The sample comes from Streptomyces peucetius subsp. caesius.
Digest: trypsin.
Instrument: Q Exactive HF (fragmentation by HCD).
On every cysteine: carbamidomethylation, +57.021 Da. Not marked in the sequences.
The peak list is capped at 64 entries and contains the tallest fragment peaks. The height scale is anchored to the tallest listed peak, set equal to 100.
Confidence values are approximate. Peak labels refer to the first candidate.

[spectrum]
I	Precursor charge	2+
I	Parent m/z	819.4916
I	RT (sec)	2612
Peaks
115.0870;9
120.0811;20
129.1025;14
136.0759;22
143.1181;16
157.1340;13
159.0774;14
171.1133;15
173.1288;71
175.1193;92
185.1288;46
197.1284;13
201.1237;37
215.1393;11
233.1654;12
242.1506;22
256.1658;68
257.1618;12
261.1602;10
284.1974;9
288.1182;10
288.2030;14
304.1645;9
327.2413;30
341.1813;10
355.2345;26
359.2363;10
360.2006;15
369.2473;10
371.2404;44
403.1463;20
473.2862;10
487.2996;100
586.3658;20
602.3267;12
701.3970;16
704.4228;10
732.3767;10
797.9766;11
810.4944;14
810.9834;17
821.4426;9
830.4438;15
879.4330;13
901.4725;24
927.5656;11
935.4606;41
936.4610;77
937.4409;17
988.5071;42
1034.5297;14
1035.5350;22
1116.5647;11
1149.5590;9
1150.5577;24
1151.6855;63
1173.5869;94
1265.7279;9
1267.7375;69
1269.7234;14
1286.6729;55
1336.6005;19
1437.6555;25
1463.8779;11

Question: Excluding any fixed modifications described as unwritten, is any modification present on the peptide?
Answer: None.

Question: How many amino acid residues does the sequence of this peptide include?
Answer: Residues: 15.

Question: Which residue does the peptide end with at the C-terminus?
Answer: R, that is, arginine.

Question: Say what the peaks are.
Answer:
- y1, 175.1193
- b2-H2O, 197.1284
- b2, 215.1393
- y2-NH3, 257.1618
- int(PGSV), 341.1813
- b3, 371.2404
- y4, 487.2996
- y5, 602.3267
- y6, 701.3970
- prec-NH3++, 810.9834
- y8, 927.5656
- b11, 1151.6855
- b12, 1265.7279
- y12, 1267.7375

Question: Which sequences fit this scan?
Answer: LTRPGSVIIVDNVVR
Confidence in the match: 0.98
Further peaks fit a co-eluting peptide: TVTGEDVGFEELGGAR (2+), giving b2 201.1237, y4 360.2006, y5 473.2862, y9 935.4606, y10 1034.5297, y11 1149.5590